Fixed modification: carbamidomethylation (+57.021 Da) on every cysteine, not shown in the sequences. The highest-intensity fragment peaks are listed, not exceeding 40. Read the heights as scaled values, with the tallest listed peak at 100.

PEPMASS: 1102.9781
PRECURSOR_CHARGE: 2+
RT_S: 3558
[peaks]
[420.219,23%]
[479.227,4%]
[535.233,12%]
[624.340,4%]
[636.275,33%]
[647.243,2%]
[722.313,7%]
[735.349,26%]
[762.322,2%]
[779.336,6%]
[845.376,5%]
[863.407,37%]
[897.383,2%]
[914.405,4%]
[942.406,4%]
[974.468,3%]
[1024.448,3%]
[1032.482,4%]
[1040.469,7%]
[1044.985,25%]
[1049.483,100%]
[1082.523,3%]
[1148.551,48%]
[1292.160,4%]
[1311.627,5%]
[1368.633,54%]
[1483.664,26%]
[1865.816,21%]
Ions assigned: y4 = 535.233; y5 = 636.275; y6 = 735.349; y7 = 863.407; y8 = 1049.483; y9 = 1148.551; y10 = 1311.627; y11 = 1368.633; y12 = 1483.664; y16-H3PO4 = 1865.816
Peptide call: QIANS[Phospho]QDGYVWQVTDMNR [99%]
Formula: C90H138N27O34PS
Theoretical neutral mass: 2203.9358 Da
Mass error: +2.7 ppm
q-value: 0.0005
Order not shown by the fragments: Q1-Q6, D15-R18

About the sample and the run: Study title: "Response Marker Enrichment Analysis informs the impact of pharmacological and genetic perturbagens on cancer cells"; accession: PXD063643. The sample is from Homo sapiens. Enzyme: trypsin. Acquisition was done on Q Exactive.